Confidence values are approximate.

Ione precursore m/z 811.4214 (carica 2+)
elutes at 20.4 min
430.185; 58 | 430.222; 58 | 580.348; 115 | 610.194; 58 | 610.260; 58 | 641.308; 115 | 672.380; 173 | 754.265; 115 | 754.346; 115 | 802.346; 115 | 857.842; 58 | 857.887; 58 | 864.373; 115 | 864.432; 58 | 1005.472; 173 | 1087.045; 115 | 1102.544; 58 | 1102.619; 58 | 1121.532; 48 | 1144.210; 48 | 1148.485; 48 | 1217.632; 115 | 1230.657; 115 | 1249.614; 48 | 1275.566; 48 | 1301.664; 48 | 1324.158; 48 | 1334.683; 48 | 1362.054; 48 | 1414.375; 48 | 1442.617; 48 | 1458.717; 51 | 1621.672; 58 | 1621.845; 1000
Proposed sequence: YDLKADDAILVEEK (prob. 0.90)
Modifications: none
Formula: C72H116N16O26
Theoretical neutral mass: 1620.8247 Da
Precursor error: +2.2 ppm
Matched intensity: 19%
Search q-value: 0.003
Residues whose order the peaks leave open: Y1-D2, A5-I9, L10-V11, E12-K14
Interpreted peaks: y12(2+) 672.380, b9 1005.472, y10 1102.544, b11 1217.632, y11 1230.657, b13-NH3 1458.717

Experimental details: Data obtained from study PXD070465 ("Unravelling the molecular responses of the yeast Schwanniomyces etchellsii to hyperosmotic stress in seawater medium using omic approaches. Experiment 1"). Digestion: trypsin. Mass spectrometer: TripleTOF 6600+.